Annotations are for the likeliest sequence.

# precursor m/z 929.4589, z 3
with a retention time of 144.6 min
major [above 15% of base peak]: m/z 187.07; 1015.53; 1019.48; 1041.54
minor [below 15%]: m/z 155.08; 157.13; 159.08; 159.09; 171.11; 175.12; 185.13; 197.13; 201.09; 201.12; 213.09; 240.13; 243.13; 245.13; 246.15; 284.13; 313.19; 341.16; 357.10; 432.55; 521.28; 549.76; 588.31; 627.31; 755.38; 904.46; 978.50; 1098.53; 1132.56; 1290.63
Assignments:
155.08 → PG internal
157.13 → AL-CO internal
159.09 → W immonium
175.12 → y1
185.13 → AL internal
197.13 → VP internal
201.09 → AE internal
213.09 → b2
245.13 → PF internal
246.15 → y2
284.13 → b3
341.16 → PGW internal
521.28 → y10^2
588.31 → y6
627.31 → b6
755.38 → b7
1015.53 → b9
1041.54 → y10
Top hit: DPAPFVQFIDGDC[Carbamidomethyl]ALVPGWLAAAEAR
Match confidence: high, 90%
Modified residues: carbamidomethylation on C13 | Elemental formula: C127H188N32O37S | Precursor error: +0.5 ppm | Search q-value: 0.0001 | Source protein: Glycosyl transferase, group 2 family protein (SPO0853, Q5LV49) | Observed mass: 2785.355 Da

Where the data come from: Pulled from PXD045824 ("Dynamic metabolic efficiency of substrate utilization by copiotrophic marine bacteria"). Species in the dataset: Alteromonas macleodii and Ruegeria pomeroyi DSS-3. Sample conditions: strain: DSS-3; material: cells; medium: acetate. Protease used: trypsin. For these measurements the instrument was Orbitrap Fusion.